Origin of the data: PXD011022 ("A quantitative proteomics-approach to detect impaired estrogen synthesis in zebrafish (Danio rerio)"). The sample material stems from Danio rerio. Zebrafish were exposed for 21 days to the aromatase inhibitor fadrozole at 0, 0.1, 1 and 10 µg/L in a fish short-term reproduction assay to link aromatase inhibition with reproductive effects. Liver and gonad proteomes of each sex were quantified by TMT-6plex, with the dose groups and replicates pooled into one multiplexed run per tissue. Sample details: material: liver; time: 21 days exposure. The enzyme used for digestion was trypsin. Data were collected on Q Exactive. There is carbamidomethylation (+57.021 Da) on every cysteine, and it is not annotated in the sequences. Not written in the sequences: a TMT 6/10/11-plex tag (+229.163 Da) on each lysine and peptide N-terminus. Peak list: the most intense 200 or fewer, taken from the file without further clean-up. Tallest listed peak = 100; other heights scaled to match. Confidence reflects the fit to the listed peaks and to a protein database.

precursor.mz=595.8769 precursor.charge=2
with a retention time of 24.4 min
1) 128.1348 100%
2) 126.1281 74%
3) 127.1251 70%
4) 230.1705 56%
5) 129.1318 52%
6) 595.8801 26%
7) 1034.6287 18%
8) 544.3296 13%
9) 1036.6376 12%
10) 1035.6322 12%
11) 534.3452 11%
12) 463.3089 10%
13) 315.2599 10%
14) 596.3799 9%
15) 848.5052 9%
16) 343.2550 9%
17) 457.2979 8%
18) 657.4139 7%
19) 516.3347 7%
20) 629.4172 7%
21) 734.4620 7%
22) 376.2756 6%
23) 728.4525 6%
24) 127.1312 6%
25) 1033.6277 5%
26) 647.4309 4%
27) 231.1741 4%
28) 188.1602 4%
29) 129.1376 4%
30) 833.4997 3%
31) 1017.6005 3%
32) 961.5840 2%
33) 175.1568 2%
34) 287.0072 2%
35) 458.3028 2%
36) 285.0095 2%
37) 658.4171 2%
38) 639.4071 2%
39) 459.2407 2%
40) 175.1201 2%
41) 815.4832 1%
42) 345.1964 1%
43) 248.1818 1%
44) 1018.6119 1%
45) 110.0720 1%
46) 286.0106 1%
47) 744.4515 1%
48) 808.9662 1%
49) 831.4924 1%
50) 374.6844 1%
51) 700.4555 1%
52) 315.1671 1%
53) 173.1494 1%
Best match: INSLASK - 0.99
Mods: only the fixed ones
Chemical formula: C47[13C]8H97N11[15N]2O15
Calculated mass: 1189.7436 Da
Explained intensity: 87%
Backbone bonds with an ion: 6 of 6
Species: Danio rerio
Peak labels:
* 126.1281 = reporter
* 127.1251 = reporter
* 127.1312 = reporter
* 128.1348 = reporter
* 129.1318 = reporter
* 129.1376 = reporter
* 230.1705 = tag ion
* 231.1741 = tag ion 13C
* 315.1671 = int. NSL
* 315.2599 = a1
* 343.2550 = b1
* 376.2756 = y1
* 457.2979 = b2
* 458.3028 = b2 13C
* 463.3089 = y2
* 516.3347 = a3
* 534.3452 = y3
* 544.3296 = b3
* 595.8801 = prec^2+
* 596.3799 = prec^2+ 13C
* 629.4172 = y4-H2O
* 639.4071 = b4-H2O
* 647.4309 = y4
* 657.4139 = b4
* 658.4171 = b4 13C
* 700.4555 = a5
* 728.4525 = b5
* 734.4620 = y5
* 815.4832 = b6
* 848.5052 = y6